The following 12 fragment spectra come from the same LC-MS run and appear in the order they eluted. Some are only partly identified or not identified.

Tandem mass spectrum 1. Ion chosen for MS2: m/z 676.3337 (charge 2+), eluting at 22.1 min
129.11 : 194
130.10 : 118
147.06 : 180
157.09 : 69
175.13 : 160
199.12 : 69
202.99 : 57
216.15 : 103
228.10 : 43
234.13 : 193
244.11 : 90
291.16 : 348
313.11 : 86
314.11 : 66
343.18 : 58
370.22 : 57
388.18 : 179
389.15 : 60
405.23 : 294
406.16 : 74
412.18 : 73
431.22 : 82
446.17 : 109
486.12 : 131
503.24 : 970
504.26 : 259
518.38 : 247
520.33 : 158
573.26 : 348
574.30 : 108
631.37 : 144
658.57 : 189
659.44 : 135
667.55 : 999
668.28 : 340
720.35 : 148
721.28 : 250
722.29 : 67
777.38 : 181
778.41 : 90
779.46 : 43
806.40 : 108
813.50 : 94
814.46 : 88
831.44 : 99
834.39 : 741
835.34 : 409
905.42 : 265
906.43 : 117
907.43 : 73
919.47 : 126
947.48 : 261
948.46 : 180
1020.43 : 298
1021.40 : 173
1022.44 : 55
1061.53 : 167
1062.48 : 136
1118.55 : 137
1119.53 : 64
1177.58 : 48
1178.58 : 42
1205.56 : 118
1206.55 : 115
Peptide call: RSGSDW(diox)ILNGSK, probability 90%
Explained intensity: 67% | Protein: Long-chain specific acyl-CoA dehydrogenase, mitochondrial (Acadl, P51174) | Species: Mus musculus
Annotated peaks: 667.55 -> p-H2O 2+, 503.24 -> b5, 834.39 -> b7, 835.34 -> b7 isotope, 291.16 -> y3, 668.28 -> p-NH3 2+, 405.23 -> y4, 947.48 -> b8, 504.26 -> b5 isotope, 721.28 -> b6, 518.38 -> y5, 129.11 -> a1 or y1-H2O, 234.13 -> y2, 948.46 -> b8 isotope, 147.06 -> y1, 388.18 -> b4, 1061.53 -> b9, 631.37 -> y6, 1118.55 -> b10, 1062.48 -> b9 isotope, 486.12 -> b5-NH3, 919.47 -> a8, 1205.56 -> b11, 806.40 -> a7, 216.15 -> a2 or y2-H2O, 831.44 -> y7-H2O, 244.11 -> b2, 406.16 -> y4 isotope, 722.29 -> b6 isotope, 1119.53 -> b10 isotope, 389.15 -> b4 isotope, 370.22 -> b4-H2O

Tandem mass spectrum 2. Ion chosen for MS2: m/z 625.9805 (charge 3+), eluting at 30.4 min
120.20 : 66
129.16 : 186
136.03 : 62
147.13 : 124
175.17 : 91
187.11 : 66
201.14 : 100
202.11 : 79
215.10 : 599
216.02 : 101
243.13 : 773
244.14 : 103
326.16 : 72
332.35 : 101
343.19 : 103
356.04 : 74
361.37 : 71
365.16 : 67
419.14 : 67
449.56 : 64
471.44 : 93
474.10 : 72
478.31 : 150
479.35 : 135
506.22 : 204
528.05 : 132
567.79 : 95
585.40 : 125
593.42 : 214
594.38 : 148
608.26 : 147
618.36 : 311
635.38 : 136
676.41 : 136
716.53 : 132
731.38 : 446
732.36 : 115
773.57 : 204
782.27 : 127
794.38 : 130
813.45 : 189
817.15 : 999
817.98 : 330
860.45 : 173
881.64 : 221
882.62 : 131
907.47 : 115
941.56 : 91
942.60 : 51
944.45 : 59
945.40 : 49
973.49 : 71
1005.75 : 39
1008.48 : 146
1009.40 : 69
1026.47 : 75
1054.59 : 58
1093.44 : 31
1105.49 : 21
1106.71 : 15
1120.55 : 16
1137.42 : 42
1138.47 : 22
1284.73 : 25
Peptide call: LESNFDDIKHTTLGER selected as M+1, probability 99%
Explained intensity: 48% | Protein: Dihydropyrimidine dehydrogenase [NADP(+)] (Dpyd, Q8CHR6) | Species: Mus musculus
Annotated peaks: 817.15 -> y14 2+, 243.13 -> b2, 215.10 -> a2, 881.64 -> y15 2+, 773.57 -> y13 2+, 813.45 -> y7, 478.31 -> y12 3+, 676.41 -> y6, 716.53 -> y12 2+, 528.05 -> y9 2+, 585.40 -> y10 2+, 343.19 -> y3-H2O, 567.79 -> b15 3+, 471.44 -> y8 2+, 941.56 -> y8, 175.17 -> y1, 474.10 -> y4, 361.37 -> y3, 120.20 -> F immonium, 1054.59 -> y9, 942.60 -> y8 isotope, 1284.73 -> y11

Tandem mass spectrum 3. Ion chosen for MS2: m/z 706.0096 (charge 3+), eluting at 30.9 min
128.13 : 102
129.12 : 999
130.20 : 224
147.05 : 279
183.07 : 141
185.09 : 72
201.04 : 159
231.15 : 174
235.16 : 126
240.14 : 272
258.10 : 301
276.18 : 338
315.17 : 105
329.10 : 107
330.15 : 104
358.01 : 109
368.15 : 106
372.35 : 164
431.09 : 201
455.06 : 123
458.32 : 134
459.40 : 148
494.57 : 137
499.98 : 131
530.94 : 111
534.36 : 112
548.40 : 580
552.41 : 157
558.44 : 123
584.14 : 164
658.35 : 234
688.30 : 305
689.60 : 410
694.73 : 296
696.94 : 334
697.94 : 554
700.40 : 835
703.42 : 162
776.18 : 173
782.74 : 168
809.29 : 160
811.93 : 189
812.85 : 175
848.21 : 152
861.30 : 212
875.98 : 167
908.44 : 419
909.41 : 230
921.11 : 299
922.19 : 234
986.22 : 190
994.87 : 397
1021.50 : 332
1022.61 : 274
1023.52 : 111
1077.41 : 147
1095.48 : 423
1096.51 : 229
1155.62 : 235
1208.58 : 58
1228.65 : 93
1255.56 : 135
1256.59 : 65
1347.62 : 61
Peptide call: KFFQEEVIPHHTEW(diox)EK, probability 90%
Explained intensity: 47% | Protein: Long-chain specific acyl-CoA dehydrogenase, mitochondrial (Acadl, P51174) | Species: Mus musculus
Annotated peaks: 129.12 -> y1-H2O, 548.40 -> y8 2+, 1095.48 -> y8, 908.44 -> b7, 994.87 -> y15 2+, 276.18 -> y2 or b2, 696.94 -> b11 2+, 1021.50 -> b8, 688.30 -> b11-H2O 2+ or b11-NH3 2+, 258.10 -> b2-H2O or y2-H2O, 921.11 -> y14 2+ or b14 2+, 147.05 -> y1, 1022.61 -> b8 isotope, 909.41 -> b7 isotope, 1096.51 -> y8 isotope, 861.30 -> y6, 811.93 -> b13 2+, 809.29 -> b6, 1255.56 -> b10, 499.98 -> y7 2+, 534.36 -> b4-NH3, 1256.59 -> b10 isotope, 1208.58 -> y9

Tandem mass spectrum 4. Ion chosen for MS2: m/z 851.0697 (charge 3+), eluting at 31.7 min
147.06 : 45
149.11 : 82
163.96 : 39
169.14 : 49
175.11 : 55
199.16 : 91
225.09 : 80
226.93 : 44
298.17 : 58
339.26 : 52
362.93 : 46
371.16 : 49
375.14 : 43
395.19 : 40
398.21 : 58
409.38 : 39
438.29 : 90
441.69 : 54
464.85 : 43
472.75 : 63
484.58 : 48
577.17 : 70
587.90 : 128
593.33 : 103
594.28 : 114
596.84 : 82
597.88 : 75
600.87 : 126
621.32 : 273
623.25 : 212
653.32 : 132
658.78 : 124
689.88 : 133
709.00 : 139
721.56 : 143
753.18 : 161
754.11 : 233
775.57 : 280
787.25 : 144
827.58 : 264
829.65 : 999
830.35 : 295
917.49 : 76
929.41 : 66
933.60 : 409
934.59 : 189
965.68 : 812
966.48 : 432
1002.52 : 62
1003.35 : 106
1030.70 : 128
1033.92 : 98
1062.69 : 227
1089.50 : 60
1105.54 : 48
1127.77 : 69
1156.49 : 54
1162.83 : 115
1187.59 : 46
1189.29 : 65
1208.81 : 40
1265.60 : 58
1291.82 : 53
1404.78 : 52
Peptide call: LLAEGHPDPDAELQRM(ox)EQEAER selected as M+1, probability 90%
Explained intensity: 35% | Protein: RNA-binding protein 25 (Rbm25, B2RY56) | Species: Mus musculus
Annotated peaks: 965.68 -> y16 2+, 775.57 -> y20 3+, 621.32 -> b6, 1062.69 -> y18 2+, 623.25 -> b12 2+, 753.18 -> y12 2+, 709.00 -> y18 3+ or y11-H2O 2+, 689.88 -> y17 3+, 653.32 -> y10 2+, 1162.83 -> y20 2+, 593.33 -> a6, 1033.92 -> y17 2+, 199.16 -> a2, 596.84 -> y9 2+, 298.17 -> b3, 175.11 -> y1, 375.14 -> y3, 409.38 -> b4-H2O

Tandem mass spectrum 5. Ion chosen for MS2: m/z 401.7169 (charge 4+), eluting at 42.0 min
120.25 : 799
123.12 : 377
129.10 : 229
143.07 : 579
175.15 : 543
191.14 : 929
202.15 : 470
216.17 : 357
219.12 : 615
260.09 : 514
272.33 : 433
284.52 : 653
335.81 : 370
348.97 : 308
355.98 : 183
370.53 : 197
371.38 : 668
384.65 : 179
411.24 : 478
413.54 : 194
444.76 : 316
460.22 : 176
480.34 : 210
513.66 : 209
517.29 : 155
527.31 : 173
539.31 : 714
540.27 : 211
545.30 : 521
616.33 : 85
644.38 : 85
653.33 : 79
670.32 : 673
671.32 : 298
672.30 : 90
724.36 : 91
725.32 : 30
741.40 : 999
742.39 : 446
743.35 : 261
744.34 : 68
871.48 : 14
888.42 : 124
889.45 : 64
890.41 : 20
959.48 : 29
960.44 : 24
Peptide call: SKESLVAFAMQHVR selected as M+1, probability 99%
Explained intensity: 56% | Protein: DnaJ homolog subfamily C member 10 (Dnajc10, Q9DC23) | Species: Mus musculus
Annotated peaks: 741.40 -> y6, 120.25 -> F immonium, 539.31 -> y4, 670.32 -> y5, 371.38 -> y6 2+, 175.15 -> y1, 545.30 -> b5, 411.24 -> y3, 742.39 -> y6 isotope, 335.81 -> y5 2+, 216.17 -> b2, 444.76 -> y7 2+, 671.32 -> y5 isotope, 540.27 -> y4 isotope, 480.34 -> y8 2+, 527.31 -> b5-H2O, 517.29 -> a5, 888.42 -> y7, 724.36 -> y6-NH3, 644.38 -> b6, 616.33 -> a6, 653.33 -> y5-NH3, 889.45 -> y7 isotope, 725.32 -> y6-NH3 isotope, 959.48 -> y8

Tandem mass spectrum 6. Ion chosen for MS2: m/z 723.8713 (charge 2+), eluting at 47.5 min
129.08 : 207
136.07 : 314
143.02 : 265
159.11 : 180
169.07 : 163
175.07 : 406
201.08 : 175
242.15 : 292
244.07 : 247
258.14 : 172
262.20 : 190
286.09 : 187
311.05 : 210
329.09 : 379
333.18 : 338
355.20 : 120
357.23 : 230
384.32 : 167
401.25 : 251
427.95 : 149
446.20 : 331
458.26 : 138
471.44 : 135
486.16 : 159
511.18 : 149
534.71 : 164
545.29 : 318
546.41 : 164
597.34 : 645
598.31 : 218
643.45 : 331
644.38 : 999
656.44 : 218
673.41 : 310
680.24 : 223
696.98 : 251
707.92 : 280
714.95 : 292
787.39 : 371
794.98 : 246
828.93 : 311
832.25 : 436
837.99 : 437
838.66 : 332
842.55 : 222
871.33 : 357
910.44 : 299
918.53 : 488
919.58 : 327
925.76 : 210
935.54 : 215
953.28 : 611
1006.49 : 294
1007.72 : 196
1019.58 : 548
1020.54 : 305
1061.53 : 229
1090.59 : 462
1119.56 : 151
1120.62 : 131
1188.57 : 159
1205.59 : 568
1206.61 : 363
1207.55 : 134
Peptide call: AAVDATMNQVLASR, probability 99%
Explained intensity: 39% | Protein: Protein disulfide-isomerase A6 (Pdia6, Q3TML0) | Species: Mus musculus
Annotated peaks: 1205.59 -> y11, 1019.58 -> y9, 918.53 -> y8, 1090.59 -> y10, 175.07 -> y1, 787.39 -> y7, 1206.61 -> y11 isotope, 333.18 -> y3, 446.20 -> y4, 919.58 -> y8 isotope, 545.29 -> y5, 673.41 -> y6, 1020.54 -> y9 isotope, 714.95 -> p-H2O 2+, 242.15 -> b3, 143.02 -> b2, 244.07 -> y2-H2O, 357.23 -> b4, 656.44 -> y6-NH3, 262.20 -> y2, 1188.57 -> y11-NH3, 511.18 -> b6-H2O

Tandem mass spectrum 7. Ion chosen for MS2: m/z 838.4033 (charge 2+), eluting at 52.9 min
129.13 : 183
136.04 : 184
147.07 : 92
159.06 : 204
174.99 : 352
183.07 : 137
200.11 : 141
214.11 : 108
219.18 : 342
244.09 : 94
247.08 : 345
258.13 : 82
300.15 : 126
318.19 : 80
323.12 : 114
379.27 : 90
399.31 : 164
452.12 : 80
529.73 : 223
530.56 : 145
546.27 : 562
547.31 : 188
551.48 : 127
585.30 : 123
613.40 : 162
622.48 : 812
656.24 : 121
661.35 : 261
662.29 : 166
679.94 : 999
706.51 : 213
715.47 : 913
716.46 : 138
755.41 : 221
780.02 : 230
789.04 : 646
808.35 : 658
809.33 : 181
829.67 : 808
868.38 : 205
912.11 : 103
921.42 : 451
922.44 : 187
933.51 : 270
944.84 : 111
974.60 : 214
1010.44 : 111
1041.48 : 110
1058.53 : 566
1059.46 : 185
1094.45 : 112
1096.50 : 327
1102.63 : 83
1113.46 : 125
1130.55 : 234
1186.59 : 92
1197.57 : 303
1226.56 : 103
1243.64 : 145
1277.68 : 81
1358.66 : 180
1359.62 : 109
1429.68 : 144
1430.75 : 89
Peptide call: VFAN(deam)GQHLFDFSHR, probability 99%
Explained intensity: 75% | Protein: Galectin-4 (Lgals4, Q8K419) | Species: Mus musculus
Annotated peaks: 679.94 -> y11 2+, 715.47 -> y12 2+, 622.48 -> y10 2+, 829.67 -> p-H2O 2+, 808.35 -> y6, 789.04 -> y13 2+, 1058.53 -> y8, 546.27 -> y4, 921.42 -> y7, 174.99 -> y1, 247.08 -> b2, 219.18 -> a2, 661.35 -> y5, 1130.55 -> b10, 780.02 -> y13-H2O 2+, 529.73 -> y8 2+, 755.41 -> b7, 706.51 -> y12-H2O 2+, 868.38 -> b8, 547.31 -> y4 isotope, 922.44 -> y7 isotope, 1059.46 -> y8 isotope, 809.33 -> y6 isotope, 1358.66 -> y11, 399.31 -> y3, 613.40 -> y10-H2O 2+, 1243.64 -> y10, 1429.68 -> y12, 300.15 -> b3-H2O, 1113.46 -> b10-NH3, 1041.48 -> y8-NH3, 1359.62 -> y11 isotope, 1226.56 -> y10-NH3, 1186.59 -> y9, 1430.75 -> y12 isotope, 1277.68 -> b11, 318.19 -> b3, 452.12 -> y7-H2O 2+

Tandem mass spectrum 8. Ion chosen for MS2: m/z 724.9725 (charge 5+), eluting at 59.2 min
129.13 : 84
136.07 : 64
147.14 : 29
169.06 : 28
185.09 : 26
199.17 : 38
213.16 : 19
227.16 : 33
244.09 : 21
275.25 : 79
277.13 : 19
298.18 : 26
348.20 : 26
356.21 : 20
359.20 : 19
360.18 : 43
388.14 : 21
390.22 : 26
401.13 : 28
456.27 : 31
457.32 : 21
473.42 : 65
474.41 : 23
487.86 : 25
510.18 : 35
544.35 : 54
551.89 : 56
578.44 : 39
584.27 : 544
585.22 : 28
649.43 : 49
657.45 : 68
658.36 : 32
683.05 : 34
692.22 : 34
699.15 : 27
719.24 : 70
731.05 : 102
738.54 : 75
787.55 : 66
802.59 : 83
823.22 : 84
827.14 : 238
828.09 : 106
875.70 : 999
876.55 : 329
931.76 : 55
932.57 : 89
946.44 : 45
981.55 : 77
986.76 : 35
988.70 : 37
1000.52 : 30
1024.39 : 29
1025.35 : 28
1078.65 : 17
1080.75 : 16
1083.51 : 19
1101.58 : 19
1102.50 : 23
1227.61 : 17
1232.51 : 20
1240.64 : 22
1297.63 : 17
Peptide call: ATKSPEEGAETPVYLALLPPDAEGPHGQFVQDKK selected as M+1, probability 99%
Explained intensity: 43% | Protein: Carbonyl reductase [NADPH] 1 (Cbr1, P48758) | Species: Mus musculus
Annotated peaks: 875.70 -> y16 2+, 827.14 -> y15 2+, 731.05 -> b14 2+, 129.13 -> y1-H2O, 823.22 -> b16 2+, 275.25 -> y2, 787.55 -> b15 2+, 136.07 -> Y immonium, 649.43 -> b13 2+, 988.70 -> y18 2+, 1000.52 -> b10, 147.14 -> y1, 390.22 -> y3, 1240.64 -> y11, 388.14 -> b4, 1101.58 -> b11, 1297.63 -> b13

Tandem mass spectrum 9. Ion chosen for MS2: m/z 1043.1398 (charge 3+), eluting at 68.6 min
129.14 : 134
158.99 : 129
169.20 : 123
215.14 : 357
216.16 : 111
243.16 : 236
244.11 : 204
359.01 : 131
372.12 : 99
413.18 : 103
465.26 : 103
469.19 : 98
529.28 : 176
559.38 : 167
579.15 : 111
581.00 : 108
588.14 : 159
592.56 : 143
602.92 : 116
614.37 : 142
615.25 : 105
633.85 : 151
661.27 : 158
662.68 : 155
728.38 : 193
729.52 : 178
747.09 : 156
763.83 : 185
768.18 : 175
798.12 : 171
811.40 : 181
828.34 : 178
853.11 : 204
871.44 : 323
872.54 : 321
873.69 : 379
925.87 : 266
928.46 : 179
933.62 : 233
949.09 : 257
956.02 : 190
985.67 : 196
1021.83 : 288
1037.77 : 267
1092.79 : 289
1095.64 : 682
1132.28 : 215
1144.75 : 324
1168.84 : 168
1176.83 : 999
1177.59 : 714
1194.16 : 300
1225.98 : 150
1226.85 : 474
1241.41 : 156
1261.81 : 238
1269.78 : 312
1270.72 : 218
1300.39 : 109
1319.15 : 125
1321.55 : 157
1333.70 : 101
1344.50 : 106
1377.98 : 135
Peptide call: LEEDTSVYGYLNGEVSKVNGM(ox)DDASNFR selected as M+2, probability 55%; else LEEDTSVYGYLN(deam)GEVSKVNGM(ox)DDASNFR selected as M+1, probability 25%
Annotated peaks, taking the likeliest candidate: 1176.83 -> y21 2+, 215.14 -> a2, 871.44 -> y16 2+, 1269.78 -> y23 2+, 243.16 -> b2, 928.46 -> y17 2+, 588.14 -> b5, 1241.41 -> y11, 1225.98 -> y22 2+, 1377.98 -> y25 2+, 372.12 -> b3, 469.19 -> b4-H2O or b8 2+

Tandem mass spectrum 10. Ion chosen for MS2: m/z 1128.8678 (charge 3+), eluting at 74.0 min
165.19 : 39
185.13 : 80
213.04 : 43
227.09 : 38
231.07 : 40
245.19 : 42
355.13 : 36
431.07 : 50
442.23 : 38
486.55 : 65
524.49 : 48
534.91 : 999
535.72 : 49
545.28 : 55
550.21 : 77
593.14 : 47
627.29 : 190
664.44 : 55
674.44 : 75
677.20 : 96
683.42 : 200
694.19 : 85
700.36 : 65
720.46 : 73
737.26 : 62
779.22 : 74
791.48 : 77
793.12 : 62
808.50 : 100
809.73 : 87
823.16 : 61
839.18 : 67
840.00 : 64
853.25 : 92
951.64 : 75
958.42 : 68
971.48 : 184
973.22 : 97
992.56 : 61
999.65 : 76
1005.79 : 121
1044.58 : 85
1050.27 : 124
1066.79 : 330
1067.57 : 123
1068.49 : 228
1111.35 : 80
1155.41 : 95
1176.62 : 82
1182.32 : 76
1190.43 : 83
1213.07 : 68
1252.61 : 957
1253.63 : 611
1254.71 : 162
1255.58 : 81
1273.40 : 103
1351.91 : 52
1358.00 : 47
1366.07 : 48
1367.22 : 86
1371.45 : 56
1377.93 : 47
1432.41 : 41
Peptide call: GTETTYWLTGMKDQEYNLPSPPTVENQQR selected as M+1, probability 90%
Explained intensity: 55% | Protein: Guanylyl cyclase C (Gucy2c, Q3UWA6) | Species: Mus musculus
Annotated peaks: 534.91 -> y9 2+, 1252.61 -> y11, 1253.63 -> y11 isotope, 1066.79 -> b18 2+, 1068.49 -> y9, 683.42 -> y12 2+, 627.29 -> y11 2+, 971.48 -> y8, 1273.40 -> y22 2+, 1155.41 -> y10, 674.44 -> y5, 839.18 -> b7, 545.28 -> y4, 431.07 -> y3, 1366.07 -> y23 2+

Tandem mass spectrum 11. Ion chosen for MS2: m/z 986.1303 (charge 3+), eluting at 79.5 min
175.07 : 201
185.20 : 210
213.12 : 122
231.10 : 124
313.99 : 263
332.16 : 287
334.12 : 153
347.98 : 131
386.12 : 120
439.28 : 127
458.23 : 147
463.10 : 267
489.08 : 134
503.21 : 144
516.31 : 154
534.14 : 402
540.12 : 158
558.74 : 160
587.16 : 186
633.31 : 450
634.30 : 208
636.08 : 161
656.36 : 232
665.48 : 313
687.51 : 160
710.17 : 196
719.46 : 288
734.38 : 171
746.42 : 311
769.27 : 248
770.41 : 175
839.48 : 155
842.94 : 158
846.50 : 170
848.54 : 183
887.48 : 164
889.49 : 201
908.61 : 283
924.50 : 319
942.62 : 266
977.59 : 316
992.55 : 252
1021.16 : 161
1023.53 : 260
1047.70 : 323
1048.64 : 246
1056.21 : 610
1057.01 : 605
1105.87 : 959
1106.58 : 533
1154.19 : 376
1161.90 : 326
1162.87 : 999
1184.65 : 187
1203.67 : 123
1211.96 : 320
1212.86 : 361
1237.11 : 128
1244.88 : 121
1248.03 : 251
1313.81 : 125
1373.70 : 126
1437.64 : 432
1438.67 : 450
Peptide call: DSEMAVIVQDTETVPSVMDGKEYQAGR selected as M+1, probability 90%
Explained intensity: 40% | Protein: Phospholipase D1 (Pld1, Q9Z280) | Species: Mus musculus
Annotated peaks: 1105.87 -> y20 2+, 1056.21 -> y19 2+, 1438.67 -> y13 isotope, 633.31 -> b6, 1437.64 -> y13, 534.14 -> b5, 1161.90 -> y21 2+, 1211.96 -> y22 2+, 746.42 -> b7, 719.46 -> y13 2+, 332.16 -> b3, 908.61 -> y8, 463.10 -> b4, 1023.53 -> y9, 769.27 -> y14 2+ or y21-H2O 3+, 185.20 -> b2-H2O, 634.30 -> b6 isotope, 175.07 -> y1 or a2, 842.94 -> b16-H2O 2+, 516.31 -> b5-H2O

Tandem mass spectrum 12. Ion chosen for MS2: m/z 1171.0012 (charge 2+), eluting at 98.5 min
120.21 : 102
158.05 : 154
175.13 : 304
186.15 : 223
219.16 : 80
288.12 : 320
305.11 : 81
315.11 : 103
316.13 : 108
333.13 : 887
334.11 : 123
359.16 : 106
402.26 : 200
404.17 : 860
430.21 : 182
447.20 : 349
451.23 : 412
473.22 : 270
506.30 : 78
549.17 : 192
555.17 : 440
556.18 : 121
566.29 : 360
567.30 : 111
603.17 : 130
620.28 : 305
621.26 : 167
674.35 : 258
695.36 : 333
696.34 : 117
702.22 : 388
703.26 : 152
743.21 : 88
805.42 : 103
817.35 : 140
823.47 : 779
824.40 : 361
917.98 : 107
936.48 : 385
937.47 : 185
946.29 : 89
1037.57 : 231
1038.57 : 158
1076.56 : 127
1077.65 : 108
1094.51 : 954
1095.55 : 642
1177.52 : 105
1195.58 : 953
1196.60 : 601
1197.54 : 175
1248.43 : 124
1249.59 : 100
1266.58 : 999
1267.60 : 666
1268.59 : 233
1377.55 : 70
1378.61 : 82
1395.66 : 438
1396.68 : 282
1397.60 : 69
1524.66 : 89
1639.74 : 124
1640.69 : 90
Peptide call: NAFAC[+47.9847]FDEEATGTIQEDYLR, probability 40%
Annotated peaks: 1266.58 -> y11, 1094.51 -> y9, 1195.58 -> y10, 333.13 -> b3, 404.17 -> b4, 823.47 -> y6, 1267.60 -> y11 isotope, 1095.55 -> y9 isotope, 1196.60 -> y10 isotope, 555.17 -> b5, 1395.66 -> y12, 451.23 -> y3, 702.22 -> b6, 936.48 -> y7, 824.40 -> y6 isotope, 566.29 -> y4, 695.36 -> y5, 288.12 -> y2, 175.13 -> y1, 1396.68 -> y12 isotope, 1037.57 -> y8, 186.15 -> b2, 549.17 -> y4-NH3, 937.47 -> y7 isotope, 1038.57 -> y8 isotope, 158.05 -> a2 or y1-NH3, 703.26 -> b6 isotope, 817.35 -> b7, 1076.56 -> y9-H2O, 1639.74 -> y14, 556.18 -> b5 isotope, 696.34 -> y5 isotope, 567.30 -> y4 isotope, 316.13 -> b3-NH3, 1077.65 -> y9-H2O isotope, 1177.52 -> y10-H2O, 805.42 -> y6-H2O, 315.11 -> b3-H2O, 120.21 -> F immonium, 1640.69 -> y14 isotope, 1524.66 -> y13, 946.29 -> b8, 1378.61 -> y12-NH3, 305.11 -> a3

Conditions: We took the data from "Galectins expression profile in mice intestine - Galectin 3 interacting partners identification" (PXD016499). Sample species: Mus musculus. The study asks whether glycolipid- and galectin-driven (GL-Lect) endocytosis operates in mouse intestinal enterocytes. Galectins in jejunum enterocyte lysates were enriched with lactose beads and identified by MS. His-tagged galectin-3 bound to jejunum (versus PBS alone) was pulled down with Ni-NTA to identify its binding partners. Sample details: strain: C57BL/6; material: jejunum enterocytes. Proteins were digested with trypsin. Which fragmentation method? HCD. Fragment m/z values are accurate only to about 0.5.